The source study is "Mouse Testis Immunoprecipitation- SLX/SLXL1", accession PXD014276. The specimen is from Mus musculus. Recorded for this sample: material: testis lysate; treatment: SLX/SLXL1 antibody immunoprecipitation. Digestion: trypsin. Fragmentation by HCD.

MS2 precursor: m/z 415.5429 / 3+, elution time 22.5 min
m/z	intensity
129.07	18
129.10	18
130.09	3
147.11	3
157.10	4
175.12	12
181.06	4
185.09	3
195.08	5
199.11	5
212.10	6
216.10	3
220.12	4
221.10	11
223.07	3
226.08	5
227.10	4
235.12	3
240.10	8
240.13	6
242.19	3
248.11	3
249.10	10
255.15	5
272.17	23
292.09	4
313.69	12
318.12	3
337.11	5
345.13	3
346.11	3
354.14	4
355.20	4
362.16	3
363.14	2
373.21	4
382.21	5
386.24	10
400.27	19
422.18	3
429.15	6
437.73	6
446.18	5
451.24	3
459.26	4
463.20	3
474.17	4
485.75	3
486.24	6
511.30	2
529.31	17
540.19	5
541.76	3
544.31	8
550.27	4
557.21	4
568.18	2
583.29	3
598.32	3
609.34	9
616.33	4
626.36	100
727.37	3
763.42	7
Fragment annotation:
  175.12 y1 +R
  272.17 y2 +P
  400.27 y3 +K
  529.31 y4 +E
  626.36 y5 +P
  313.69 y5^2
  763.42 y6 +H
  382.21 y6^2
  240.10 b2 +(pyro)-QQ
  354.14 b3 +N
  255.15 y2-NH3
  511.30 y4-H2O
  609.34 y5-NH3
  373.21 y6-H2O^2
  437.73 y7-NH3^2
  223.07 b2-NH3
  337.11 b3-NH3
  212.10 a2
  199.11 internal PE-CO
  227.10 internal PE
  235.12 internal HP
  355.20 internal PEK
What it could be:
  (pyro)-QQNQHPEKPR | 99%
Formula: C52H81N19O17 | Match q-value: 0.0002 | Protein: Pericentriolar material 1 protein (Pcm1, Q9R0L6) | Position in protein: 1082-1091 | Protein's organism: Mus musculus | Precursor neutral mass: 1243.607 Da | Residues the ladder does not order: Q1-Q2